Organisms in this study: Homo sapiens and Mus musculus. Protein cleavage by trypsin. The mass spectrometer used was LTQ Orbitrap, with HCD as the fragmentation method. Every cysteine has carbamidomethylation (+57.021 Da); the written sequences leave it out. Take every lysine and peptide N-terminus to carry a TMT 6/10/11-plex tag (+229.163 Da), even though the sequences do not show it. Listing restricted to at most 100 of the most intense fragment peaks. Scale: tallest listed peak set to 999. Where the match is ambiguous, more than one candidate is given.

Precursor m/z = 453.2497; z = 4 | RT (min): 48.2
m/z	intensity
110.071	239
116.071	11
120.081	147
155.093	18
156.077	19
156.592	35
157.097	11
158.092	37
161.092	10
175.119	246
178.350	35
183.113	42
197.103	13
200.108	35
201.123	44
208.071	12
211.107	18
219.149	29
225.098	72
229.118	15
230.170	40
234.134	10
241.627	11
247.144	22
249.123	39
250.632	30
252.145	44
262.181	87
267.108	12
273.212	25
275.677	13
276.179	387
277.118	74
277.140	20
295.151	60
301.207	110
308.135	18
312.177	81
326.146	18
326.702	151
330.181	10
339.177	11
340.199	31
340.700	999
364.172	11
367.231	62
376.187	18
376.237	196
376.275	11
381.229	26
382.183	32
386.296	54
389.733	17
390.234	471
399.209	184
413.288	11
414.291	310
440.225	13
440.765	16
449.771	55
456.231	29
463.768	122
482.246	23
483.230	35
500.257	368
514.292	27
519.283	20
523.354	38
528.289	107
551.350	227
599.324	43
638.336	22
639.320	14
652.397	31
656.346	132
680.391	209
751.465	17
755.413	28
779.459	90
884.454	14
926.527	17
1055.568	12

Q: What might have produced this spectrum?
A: AIHEVFEVGVTSHR
Estimated probability: 0.99

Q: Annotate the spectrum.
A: 110.071 imm. H, 120.081 imm. F, 156.592 y2++, 157.097 int. VG, 158.092 y1-NH3, 175.119 y1, 183.113 int. VT-H2O, 197.103 int. SH-CO, 200.108 y3++, 201.123 int. VT, 211.107 int. EV-H2O, 219.149 int. VF-CO, 225.098 int. SH, 229.118 int. EV, 230.170 intact tag, 241.627 y4-H2O++, 247.144 int. VF, 249.123 int. FE-CO, 250.632 y4++, 267.108 int. HE, 273.212 a1, 276.179 b3++, 277.118 int. FE, 295.151 y2-NH3, 301.207 b1, 308.135 int. TSH-H2O, 312.177 y2, 326.146 int. TSH, 340.700 b4++, 376.187 int. EVF, 381.229 b5-H2O++, 382.183 y3-NH3, 386.296 a2, 390.234 b5++, 399.209 y3, 414.291 b2, 463.768 b6++, 482.246 y4-H2O, 483.230 y4-NH3, 500.257 y4, 519.283 b7-H2O++, 523.354 a3, 528.289 b7++, 551.350 b3, 599.324 y5, 638.336 y6-H2O, 639.320 y6-NH3, 652.397 a4, 656.346 y6, 680.391 b4, 751.465 a5, 755.413 y7, 779.459 b5, 884.454 y8, 926.527 b6, 1055.568 b7

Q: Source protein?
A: Ras-related GTP-binding protein C (RRAGC, Q9HB90, Homo sapiens), residues 362 to 375 (shared; other genes: 1).

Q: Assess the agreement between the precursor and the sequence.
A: The mass error is -2.2 ppm, as the calculated m/z is 453.2507.